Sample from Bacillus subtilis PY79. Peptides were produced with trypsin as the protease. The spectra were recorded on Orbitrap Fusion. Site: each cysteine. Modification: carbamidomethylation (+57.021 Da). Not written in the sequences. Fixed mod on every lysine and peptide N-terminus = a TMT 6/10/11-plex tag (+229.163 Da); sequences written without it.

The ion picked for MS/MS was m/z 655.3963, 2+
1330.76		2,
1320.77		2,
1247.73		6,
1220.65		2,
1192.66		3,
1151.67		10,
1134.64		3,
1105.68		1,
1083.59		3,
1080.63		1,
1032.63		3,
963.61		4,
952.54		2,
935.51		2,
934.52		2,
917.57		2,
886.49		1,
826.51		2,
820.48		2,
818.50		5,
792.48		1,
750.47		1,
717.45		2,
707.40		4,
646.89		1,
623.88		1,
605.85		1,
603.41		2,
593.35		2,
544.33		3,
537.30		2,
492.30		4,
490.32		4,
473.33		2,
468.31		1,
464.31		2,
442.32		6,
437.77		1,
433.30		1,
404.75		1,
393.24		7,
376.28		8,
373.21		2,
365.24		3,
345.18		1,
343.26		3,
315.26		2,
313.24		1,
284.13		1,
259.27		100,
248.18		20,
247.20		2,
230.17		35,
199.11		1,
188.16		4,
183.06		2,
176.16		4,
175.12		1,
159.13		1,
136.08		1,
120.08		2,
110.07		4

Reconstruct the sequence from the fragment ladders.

Precursor record: m/z 655.3963 | charge 2+ | neutral mass 1308.778 Da.

y ions: C-terminus first, starting mass water plus a proton (19.018):
y1 376.28: +357.26 = K(+229.16)
y2 490.32: +114.04 = N
y3 603.41: +113.09 = L/I
y4 717.45: +114.04 = N
y5 818.50: +101.05 = T
y6 917.57: +99.07 = V
How far from the last y ion to MH+? 392.22 = Y with the terminal +229.16

b ladder, starting at 1.007 for a proton, read from the N-terminus:
b1 393.24: +392.23 = Y with the terminal +229.16
b2 492.30: +99.06 = V
b3 593.35: +101.05 = T
b4 707.40: +114.05 = N
b5 820.48: +113.08 = L/I
b6 934.52: +114.04 = N
Step from the last b ion to MH+ less water: 357.25 = K(+229.16)

The spectrum matches YVTNLNK, whose calculated mass is 1308.781 Da. The steps do not tell L from I, so the letters chosen there are not shown by the ladders.

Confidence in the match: confident, 99%
Interpreted peaks: y1 376.28, y2 490.32, y3 603.41, y4 717.45, y5 818.50, y6 917.57, b1 393.24, b2 492.30, b3 593.35, b4 707.40, b5 820.48, b6 934.52, a1 365.24, a2 464.31, a5 792.48, precursor-NH3++ 646.89, imm Y 136.08, tag ion 230.17